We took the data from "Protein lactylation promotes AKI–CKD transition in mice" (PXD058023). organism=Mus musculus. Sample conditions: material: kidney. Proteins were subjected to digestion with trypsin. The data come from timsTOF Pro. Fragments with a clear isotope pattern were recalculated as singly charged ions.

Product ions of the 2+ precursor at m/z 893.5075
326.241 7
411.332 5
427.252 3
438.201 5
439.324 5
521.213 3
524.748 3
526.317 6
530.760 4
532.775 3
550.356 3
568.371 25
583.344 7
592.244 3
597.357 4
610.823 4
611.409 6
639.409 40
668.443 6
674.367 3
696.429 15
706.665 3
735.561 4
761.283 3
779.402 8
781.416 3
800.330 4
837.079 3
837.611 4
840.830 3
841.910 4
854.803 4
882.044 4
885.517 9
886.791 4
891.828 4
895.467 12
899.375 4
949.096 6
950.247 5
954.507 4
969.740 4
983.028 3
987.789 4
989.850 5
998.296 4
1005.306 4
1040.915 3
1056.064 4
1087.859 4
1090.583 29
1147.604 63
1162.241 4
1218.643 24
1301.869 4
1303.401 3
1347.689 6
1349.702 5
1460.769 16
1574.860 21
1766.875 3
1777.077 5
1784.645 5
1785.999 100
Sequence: VLLLEAGPK[hydroxyisobutyryl]DLLM[Oxidation]GSK - about even, 40%
Neutral mass: 1785.000 Da
Peak assignments: b3 = 326.241, a4 = 411.332, y4 = 438.201, b4 = 439.324, b5-18 = 550.356, b5 = 568.371, a6 = 611.409, b6 = 639.409, b7 = 696.429, y7 = 779.402, y9 = 1090.583, y10 = 1147.604, y11 = 1218.643, y12 = 1347.689, y13 = 1460.769, prec = 1785.999